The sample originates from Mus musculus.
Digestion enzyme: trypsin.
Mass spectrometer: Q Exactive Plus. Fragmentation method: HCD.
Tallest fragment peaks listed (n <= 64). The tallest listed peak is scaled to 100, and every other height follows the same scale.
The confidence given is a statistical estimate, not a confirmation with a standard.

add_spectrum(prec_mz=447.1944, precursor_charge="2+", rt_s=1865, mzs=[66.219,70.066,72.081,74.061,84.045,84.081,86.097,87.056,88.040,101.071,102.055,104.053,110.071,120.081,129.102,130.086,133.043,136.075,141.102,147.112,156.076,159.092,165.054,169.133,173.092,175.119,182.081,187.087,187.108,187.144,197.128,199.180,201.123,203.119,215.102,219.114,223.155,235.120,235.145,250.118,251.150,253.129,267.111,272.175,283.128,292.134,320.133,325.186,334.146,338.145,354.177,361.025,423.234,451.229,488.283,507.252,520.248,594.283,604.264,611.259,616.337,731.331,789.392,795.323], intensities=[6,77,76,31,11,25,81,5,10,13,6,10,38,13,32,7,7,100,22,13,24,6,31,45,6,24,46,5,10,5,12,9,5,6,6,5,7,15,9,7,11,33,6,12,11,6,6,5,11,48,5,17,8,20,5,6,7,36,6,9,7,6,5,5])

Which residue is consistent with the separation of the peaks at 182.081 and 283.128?
The step is 101.047; threonine (T) has residue mass 101.048 and matches it.

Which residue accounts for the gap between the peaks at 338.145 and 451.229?
The separation is 113.084, consistent with leucine or isoleucine (L/I) at residue mass 113.084.

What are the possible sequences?
1) AEHIC[+57.0215]TY	90%

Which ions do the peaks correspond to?
T immonium = 74.061; E-H2O immonium = 84.045; L/I immonium = 86.097; E immonium = 102.055; H immonium = 110.071; C(cam) immonium = 133.043; Y immonium = 136.075; a2 = 173.092; y1 = 182.081; y2 = 283.128; b3-H2O = 320.133; b3 = 338.145; a4 = 423.234; b4 = 451.229; b5 = 611.259

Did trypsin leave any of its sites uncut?
Zero.

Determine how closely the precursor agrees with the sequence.
A theoretical m/z of 447.1947 puts the error at -0.7 ppm.

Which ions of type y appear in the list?
y1 and y2.